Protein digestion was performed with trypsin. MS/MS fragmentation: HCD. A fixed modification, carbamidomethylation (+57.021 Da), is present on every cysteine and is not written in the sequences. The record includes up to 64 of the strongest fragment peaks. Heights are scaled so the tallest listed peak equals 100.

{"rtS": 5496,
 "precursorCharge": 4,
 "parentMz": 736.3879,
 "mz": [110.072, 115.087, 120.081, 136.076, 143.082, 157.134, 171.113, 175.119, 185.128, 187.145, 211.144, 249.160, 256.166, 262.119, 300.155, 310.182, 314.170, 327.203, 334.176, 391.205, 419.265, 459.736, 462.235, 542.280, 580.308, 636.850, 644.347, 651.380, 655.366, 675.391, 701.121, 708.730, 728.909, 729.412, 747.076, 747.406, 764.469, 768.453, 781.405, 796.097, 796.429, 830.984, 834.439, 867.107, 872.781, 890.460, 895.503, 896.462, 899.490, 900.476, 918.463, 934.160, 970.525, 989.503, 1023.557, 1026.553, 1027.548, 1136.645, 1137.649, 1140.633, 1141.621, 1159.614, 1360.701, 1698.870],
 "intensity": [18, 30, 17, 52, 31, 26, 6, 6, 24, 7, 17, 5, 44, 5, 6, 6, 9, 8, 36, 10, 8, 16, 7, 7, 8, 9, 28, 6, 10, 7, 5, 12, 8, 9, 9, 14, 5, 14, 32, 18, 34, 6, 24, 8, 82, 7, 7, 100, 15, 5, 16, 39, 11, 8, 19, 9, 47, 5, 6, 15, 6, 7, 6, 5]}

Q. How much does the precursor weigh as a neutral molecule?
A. A neutral mass of 2941.522 Da follows from (m/z − 1.00728) × 4.

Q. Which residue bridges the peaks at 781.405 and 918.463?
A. The separation is 137.058, consistent with histidine (H) at residue mass 137.059.

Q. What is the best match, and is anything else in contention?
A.
1. AALADDFDTPRVVDAILGLAHHGNGQLR | almost certain, 99%

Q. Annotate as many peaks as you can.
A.
- y1, 175.119
- y6, 644.347
- y7, 781.405
- y7^2, 391.205
- y8, 918.463
- y8^2, 459.736
- y9, 989.503
- y11, 1159.614
- y11^2, 580.308
- y12^2, 636.850
- y14^2, 728.909
- y20^3, 708.730
- y21^3, 747.076
- y22^3, 796.097
- y23^3, 834.439
- y24^3, 872.781
- y25^3, 896.462
- y26^3, 934.160
- b2, 143.082
- b3, 256.166
- b4, 327.203
- a2, 115.087
- internal AL-CO, 157.134
- internal LG, 171.113
- internal AL, 185.128
- internal LAD, 300.155
- internal VVD, 314.170
- imm(H), 110.072
- imm(F), 120.081
- y14^2 M+1, 729.412
- y21^3 M+1, 747.406
- y22^3 M+1, 796.429

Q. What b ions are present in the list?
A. b2, b3 and b4.